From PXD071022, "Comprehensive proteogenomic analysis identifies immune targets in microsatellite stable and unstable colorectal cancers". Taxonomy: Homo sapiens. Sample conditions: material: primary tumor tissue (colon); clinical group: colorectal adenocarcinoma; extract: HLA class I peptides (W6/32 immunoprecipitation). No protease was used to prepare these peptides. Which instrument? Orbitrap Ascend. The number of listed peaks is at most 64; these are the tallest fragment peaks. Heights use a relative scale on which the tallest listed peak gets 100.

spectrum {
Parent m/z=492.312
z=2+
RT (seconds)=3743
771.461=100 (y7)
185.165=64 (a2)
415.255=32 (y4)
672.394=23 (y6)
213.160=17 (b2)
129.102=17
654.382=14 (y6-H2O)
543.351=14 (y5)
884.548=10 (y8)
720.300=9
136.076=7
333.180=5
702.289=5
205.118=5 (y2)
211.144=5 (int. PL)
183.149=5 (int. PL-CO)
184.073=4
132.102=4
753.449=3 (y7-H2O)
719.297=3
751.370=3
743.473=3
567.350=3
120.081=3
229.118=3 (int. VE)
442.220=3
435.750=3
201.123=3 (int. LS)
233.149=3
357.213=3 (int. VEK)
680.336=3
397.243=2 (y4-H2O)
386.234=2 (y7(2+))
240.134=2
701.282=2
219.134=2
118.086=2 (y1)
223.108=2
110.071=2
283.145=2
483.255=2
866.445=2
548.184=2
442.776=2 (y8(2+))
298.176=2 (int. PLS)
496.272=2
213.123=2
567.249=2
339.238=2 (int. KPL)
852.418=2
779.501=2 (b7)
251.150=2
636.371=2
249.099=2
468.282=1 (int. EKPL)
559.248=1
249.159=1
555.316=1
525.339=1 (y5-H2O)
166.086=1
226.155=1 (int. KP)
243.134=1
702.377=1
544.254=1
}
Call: VIVEKPLSV
ID confidence: secure, 99%
Other contenders: none found
Modifications: none
Formula: C46H82N10O13
Monoisotopic mass: 982.6063 Da
Bond coverage: 7 of 8
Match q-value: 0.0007
Taxon: Homo sapiens
Observed mass: 982.609 Da
Residues whose order the peaks leave open: P6-L7